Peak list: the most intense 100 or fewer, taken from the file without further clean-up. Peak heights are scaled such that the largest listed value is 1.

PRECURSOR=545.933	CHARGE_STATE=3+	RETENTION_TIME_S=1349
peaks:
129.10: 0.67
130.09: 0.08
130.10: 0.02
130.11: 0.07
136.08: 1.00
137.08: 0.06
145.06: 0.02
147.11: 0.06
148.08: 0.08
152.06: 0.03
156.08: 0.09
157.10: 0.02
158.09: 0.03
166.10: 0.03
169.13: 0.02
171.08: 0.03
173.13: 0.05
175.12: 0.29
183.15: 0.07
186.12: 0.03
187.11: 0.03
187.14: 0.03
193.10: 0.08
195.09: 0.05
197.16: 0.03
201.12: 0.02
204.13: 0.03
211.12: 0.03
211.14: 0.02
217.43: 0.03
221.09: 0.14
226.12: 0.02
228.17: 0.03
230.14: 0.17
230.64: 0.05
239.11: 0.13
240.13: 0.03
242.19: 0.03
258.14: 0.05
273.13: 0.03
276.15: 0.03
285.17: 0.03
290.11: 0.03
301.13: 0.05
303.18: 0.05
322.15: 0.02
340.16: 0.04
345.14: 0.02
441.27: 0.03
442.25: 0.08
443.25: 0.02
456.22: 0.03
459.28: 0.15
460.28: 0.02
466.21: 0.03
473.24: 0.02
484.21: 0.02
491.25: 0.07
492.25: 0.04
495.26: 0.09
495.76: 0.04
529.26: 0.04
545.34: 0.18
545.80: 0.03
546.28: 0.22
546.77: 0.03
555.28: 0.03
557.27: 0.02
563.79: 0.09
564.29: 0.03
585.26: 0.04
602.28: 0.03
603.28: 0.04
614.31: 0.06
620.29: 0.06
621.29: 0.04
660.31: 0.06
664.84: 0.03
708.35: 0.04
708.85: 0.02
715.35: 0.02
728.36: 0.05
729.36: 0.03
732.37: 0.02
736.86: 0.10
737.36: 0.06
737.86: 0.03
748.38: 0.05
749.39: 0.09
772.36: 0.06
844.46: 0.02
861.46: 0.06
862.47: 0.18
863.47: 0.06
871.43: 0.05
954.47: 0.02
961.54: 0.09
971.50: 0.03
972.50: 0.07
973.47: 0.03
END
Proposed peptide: YGSTTHTVNTDQRR [99%]
Modified residues: none; Calculated mass: 1634.7761 Da; Matched intensity: 48%; Bond coverage: 8 of 13; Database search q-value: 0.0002; Observed mass: 1634.777 Da
Marked peaks: y1 at 175.12 | y3 at 459.28 | y3++ at 230.14 | y8++ at 495.26 | y9++ at 563.79 | y10++ at 614.31 | y11++ at 664.84 | y12++ at 708.35 | y13++ at 736.86 | b2 at 221.09 | y1-NH3 at 158.09 | y3-H2O at 441.27 | y3-NH3 at 442.25 | y4-NH3 at 557.27 | y6-NH3 at 772.36 | y7-NH3 at 871.43 | y8-H2O at 971.50 | y9-NH3++ at 555.28 | y13-NH3++ at 728.36 | b3-H2O at 290.11 | a2 at 193.10 | int. GS at 145.06 | int. TV-CO at 173.13 | int. TV at 201.12 | int. TH-CO at 211.12 | int. TH at 239.11 | int. QR at 285.17 | int. TTH-H2O at 322.15 | int. TTH at 340.16 | int. TDQ at 345.14 | Imm-Y at 136.08 | Imm-Y iso1 at 137.08 | y3++ iso1 at 230.64 | y3 iso1 at 460.28 | y8++ iso1 at 495.76 | y9++ iso1 at 564.29 | y12++ iso1 at 708.85 | y13++ iso1 at 737.36 | y13++ iso2 at 737.86

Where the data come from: Recorded for this sample: material: conidial surface peptides (trypsin shaving); medium: potato dextrose agar. The protease here was trypsin. For these measurements the instrument was Q Exactive HF.